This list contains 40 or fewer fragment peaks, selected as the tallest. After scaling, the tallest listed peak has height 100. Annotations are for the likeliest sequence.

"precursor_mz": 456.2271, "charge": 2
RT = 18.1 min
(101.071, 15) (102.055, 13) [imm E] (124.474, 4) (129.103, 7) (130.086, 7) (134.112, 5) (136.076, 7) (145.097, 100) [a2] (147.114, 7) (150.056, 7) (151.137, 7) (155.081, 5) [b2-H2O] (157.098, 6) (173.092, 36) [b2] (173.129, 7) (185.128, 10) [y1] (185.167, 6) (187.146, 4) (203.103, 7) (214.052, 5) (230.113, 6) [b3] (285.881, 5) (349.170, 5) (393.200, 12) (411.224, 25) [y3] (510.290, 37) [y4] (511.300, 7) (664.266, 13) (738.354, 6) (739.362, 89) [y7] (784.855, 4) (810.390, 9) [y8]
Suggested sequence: TAGGDVPER(+10) [99%]
Calculated monoisotopic mass: 910.4384 Da
Cleavages seen: 6 of 8
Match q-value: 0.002
Source protein: Myogenesis-regulating glycosidase (MYORG, Q6NSJ0)
Residues: 563-571
Protein's organism: Homo sapiens
Stretches of unproven order: G4-D5, P7-E8

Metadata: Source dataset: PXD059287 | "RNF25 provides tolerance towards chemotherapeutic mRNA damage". Sample species: Homo sapiens. Recorded for this sample: strain: HAP1; material: cells; dose: 5 µM; time: 4 hours; extract: diGly (ubiquitin remnant) peptide enrichment. Proteins were cut into peptides with trypsin. Mass spectrometer Q Exactive Plus, fragmentation HCD.